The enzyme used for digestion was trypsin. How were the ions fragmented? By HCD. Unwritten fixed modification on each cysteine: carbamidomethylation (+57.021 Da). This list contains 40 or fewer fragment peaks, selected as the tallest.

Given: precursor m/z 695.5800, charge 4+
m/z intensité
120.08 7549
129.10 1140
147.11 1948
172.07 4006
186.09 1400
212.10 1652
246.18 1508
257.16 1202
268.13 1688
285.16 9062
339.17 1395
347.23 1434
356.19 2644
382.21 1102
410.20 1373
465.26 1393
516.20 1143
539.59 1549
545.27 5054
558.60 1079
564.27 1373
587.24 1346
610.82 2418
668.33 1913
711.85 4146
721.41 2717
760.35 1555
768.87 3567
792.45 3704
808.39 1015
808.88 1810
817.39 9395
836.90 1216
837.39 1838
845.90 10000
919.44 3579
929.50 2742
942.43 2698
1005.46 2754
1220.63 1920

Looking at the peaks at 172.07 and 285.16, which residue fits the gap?
It works out to 113.09, which fits leucine or isoleucine (L/I) (residue mass 113.08).

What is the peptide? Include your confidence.
NGLAAGTGQGDFGPNSDGSFHASSSLTVK, 99%

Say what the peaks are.
y17++	845.90
y16++	817.39
b3	285.16
Imm-F	120.08
y16+++	545.27
y14++	711.85
b2	172.07
y8	792.45
y18++	919.44
y15++	768.87
y20++	1005.46
y9	929.50
y7	721.41
b11	942.43
b4	356.19
y12++	610.82
y1	147.11
y12	1220.63
y13++	668.33
y17-NH3++	837.39
y16-NH3++	808.88
b3-NH3	268.13
int PN	212.10
y15-NH3++	760.35
y2	246.18
y3	347.23
int GQ	186.09
b4-NH3	339.17
y9++	465.26
b5-NH3	410.20
y17+++	564.27
y17-H2O++	836.90
a3	257.16
y1-H2O	129.10
y16-H2O++	808.39